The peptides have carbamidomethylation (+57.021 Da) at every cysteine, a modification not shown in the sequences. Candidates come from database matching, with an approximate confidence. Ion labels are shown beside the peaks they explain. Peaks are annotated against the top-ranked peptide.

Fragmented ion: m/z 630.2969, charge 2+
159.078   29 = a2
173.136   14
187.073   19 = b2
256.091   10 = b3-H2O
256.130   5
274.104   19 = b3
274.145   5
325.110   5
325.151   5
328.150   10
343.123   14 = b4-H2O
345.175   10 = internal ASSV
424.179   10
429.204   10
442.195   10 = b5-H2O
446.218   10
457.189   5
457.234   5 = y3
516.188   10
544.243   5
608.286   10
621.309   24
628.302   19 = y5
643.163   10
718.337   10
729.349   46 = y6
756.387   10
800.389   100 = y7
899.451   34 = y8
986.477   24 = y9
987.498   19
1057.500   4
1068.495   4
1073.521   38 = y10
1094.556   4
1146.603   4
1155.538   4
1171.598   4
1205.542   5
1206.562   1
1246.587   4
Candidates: {"DASSVATNGYFK": "99%"}
Mods: none; Elemental formula: C55H82N14O20; Precursor error: -3.0 ppm; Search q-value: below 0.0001

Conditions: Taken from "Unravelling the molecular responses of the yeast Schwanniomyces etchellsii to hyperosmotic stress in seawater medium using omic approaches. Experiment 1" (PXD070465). Experimental condition: organism: Schwanniomyces etchellsii; strain: CECT 11406; material: yeast cells. The peptides come from proteins digested with trypsin. Instrument of acquisition: TripleTOF 6600+.